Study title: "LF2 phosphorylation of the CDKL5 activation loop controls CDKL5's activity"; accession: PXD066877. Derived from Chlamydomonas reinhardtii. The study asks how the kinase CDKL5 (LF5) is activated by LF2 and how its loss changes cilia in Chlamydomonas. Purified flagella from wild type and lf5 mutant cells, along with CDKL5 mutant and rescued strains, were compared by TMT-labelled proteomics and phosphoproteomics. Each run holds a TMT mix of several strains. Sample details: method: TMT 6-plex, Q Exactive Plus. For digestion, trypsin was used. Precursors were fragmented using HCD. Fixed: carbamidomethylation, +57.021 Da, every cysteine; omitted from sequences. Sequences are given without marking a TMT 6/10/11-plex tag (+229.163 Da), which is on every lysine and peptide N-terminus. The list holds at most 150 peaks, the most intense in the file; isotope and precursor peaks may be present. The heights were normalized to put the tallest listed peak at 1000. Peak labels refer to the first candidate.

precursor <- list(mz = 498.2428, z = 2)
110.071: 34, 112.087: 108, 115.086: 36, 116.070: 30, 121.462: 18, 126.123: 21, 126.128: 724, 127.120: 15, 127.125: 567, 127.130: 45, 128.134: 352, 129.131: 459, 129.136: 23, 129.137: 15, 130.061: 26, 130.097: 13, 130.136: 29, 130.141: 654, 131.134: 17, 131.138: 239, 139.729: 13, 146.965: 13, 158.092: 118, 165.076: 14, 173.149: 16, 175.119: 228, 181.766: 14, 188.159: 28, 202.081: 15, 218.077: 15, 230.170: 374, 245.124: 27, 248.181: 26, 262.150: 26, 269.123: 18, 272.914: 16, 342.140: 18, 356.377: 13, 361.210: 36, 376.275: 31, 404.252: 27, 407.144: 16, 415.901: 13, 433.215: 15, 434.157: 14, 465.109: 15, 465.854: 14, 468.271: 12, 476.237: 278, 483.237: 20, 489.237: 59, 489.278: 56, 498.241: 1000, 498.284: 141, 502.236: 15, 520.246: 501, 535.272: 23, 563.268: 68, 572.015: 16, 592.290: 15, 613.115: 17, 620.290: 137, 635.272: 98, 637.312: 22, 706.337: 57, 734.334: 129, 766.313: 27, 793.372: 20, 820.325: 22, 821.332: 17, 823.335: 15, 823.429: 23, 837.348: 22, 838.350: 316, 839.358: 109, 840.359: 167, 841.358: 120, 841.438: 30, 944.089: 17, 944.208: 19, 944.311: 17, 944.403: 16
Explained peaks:
mz,ion
175.119,y1 +R
262.150,y2 +S
433.215,y4 +GN
520.246,y5 +S
635.272,y6 +D
361.210,b1 +M
476.237,b2 +D
563.268,b3 +S
620.290,b4 +G
734.334,b5 +N
158.092,y1-NH3
245.124,y2-NH3
502.236,y5-H2O
535.272,a3
706.337,a5
489.237,precursor-H2O++
498.241,precursor++
202.081,int(NS)
112.087,immonium R-NH3
230.170,intact tag
126.123,reporter ion
126.128,reporter ion
127.120,reporter ion
127.125,reporter ion
127.130,reporter ion
128.134,reporter ion
129.131,reporter ion
129.136,reporter ion
129.137,reporter ion
130.136,reporter ion
130.141,reporter ion
131.134,reporter ion
131.138,reporter ion
Hits:
1) MDSGNSR (99%)
Calculated monoisotopic mass: 994.4705 Da
Share of listed intensity explained: 79%
Bond coverage: 6 of 6
Protein's organism: Chlamydomonas reinhardtii